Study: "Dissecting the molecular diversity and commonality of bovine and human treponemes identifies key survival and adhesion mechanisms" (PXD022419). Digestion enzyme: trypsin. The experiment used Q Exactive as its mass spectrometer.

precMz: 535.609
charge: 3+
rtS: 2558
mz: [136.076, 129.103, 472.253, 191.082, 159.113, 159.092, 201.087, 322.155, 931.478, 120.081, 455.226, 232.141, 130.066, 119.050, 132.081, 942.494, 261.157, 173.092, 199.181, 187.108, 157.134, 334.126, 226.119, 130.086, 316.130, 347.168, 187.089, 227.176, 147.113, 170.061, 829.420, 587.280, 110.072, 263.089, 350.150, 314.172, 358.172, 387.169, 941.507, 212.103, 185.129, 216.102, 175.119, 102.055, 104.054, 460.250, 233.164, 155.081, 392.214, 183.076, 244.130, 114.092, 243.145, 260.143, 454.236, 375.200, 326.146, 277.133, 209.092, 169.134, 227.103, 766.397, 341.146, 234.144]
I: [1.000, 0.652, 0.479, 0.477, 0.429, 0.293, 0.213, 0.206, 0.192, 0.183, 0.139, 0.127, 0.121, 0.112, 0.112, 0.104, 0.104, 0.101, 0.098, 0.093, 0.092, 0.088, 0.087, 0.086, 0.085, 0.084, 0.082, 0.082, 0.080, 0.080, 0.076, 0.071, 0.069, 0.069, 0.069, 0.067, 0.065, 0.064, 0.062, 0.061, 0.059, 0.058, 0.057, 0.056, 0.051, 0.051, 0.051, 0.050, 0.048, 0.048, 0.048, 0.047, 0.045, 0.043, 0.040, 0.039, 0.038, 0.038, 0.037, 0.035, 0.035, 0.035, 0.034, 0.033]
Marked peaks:
136.08  imm(Y)
129.10  y_1-H2O
472.25  y_4
159.09  imm(W)
322.16  a_2
455.23  y_4-NH3
942.49  y_8
261.16  y_2
130.09  y_1-NH3
147.11  y_1
829.42  y_7
587.28  y_5
350.15  b_2
314.17  internal EAI
358.17  y_3-NH3
387.17  internal WEA
102.06  imm(E)
244.13  y_2-NH3
243.15  y_2-H2O
375.20  y_3
326.15  internal PNN
Sequences that fit: {"YWEAILNKDPNNK": "99%"}
Molecular formula: C73H109N19O22; Calculated monoisotopic mass: 1603.7995 Da; Explained intensity: 48%; Backbone bonds with an ion: 8 of 12; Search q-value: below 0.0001; Residues the ladder does not order: Y1-W2, E3-I5, N7-K8